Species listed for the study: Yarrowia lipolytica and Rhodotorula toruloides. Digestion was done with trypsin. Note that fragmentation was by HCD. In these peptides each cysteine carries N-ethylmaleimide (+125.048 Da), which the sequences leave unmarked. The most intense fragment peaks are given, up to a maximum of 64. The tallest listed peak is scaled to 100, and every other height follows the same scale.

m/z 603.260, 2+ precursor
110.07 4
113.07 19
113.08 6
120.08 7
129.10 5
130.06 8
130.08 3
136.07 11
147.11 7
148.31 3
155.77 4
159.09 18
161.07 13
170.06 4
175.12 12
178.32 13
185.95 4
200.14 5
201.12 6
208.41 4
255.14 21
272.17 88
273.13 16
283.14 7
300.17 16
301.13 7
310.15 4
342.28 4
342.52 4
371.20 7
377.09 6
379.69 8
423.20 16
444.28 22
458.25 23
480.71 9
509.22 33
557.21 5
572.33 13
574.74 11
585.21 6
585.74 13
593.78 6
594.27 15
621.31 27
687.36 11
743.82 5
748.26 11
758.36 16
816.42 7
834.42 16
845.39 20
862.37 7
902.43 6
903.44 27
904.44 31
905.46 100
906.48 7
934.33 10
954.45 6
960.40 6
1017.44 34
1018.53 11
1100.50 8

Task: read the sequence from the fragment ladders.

The neutral mass of the precursor (m/z 603.260, 2+) is 1204.505 Da.

y-ion series, C-terminus onward, starting at 19.018 (water plus a proton):
y1 175.12: +156.10 = R
y2 272.17: +97.05 = P
y3 458.25: +186.08 = W
y4 621.31: +163.06 = Y
y5 758.36: +137.05 = H
y6 845.39: +87.03 = S
y8 1017.44: +172.05 = perhaps D + G (order unknown)
Gap between the last y ion and the whole peptide (MH+): 188.07 = perhaps G + M, or S + T (order unknown)

b series from the N-terminal end, starting value H+ (1.007):
b 585.21: +584.20 = residues not identified by this step
b 748.26: +163.05 = Y
Subtract the last b ion from the whole peptide (MH+, less water): 439.24 = residues not identified by this step

These singly charged ions give only part of the sequence: [gap 188.07][gap 172.05]SHYWPR.

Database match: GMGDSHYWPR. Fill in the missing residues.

Gap 188.07 -> GM (188.062)
Gap 172.05 -> GD (172.048)
Its calculated mass is 1204.508 Da, and the precursor gives 1204.505.

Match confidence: secure
Peaks accounted for:
ion	m/z
y1	175.12
y2	272.17
y3	458.25
y4	621.31
y5	758.36
y5++	379.69
y6	845.39
y6++	423.20
y7++	480.71
y8	1017.44
y8++	509.22
y9++	574.74
b6	585.21
b7	748.26
y2-NH3	255.14
a2	161.07
a6	557.21
internal HY-CO	273.13
internal HY	301.13
immonium H	110.07
immonium Y	136.07
immonium W	159.09